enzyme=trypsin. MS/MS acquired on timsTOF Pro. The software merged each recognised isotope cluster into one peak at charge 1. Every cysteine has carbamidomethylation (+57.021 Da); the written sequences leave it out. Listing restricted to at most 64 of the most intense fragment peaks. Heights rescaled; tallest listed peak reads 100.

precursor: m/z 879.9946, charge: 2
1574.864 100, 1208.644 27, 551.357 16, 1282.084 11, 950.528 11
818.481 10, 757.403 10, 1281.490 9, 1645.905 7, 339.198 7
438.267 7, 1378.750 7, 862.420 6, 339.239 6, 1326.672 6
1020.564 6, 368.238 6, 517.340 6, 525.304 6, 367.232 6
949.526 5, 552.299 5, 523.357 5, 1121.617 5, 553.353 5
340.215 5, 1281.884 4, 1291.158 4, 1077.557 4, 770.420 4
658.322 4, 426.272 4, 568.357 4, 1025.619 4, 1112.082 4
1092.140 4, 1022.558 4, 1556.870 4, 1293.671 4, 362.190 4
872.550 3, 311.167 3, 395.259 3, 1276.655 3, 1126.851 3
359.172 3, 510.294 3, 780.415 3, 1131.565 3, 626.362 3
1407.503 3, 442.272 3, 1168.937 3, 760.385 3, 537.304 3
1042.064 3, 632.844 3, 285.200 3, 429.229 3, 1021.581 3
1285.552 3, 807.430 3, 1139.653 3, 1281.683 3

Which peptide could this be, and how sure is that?
IAPVGISTAMGMISLGLK (confidence 99%)

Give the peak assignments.
1574.86 = y(16) | 1208.64 = y(12) | 551.36 = b(6) | 818.48 = y(8) | 1645.91 = y(17) | 438.27 = b(5) | 1378.75 = y(14) | 1020.56 = y(10) | 517.34 = y(5) | 949.53 = y(9) | 552.30 = y(11)-H2O++ | 1121.62 = y(11) | 1556.87 = y(16)-H2O

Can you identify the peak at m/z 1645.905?
m/z 1645.905 is assigned as y(17), that is, the last 17 residues (APVGISTAMGMISLGLK), charge 1+.

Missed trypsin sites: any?
There are none.

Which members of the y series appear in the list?
y5, y8, y9, y10, y11, y12, y14, y16 and y17.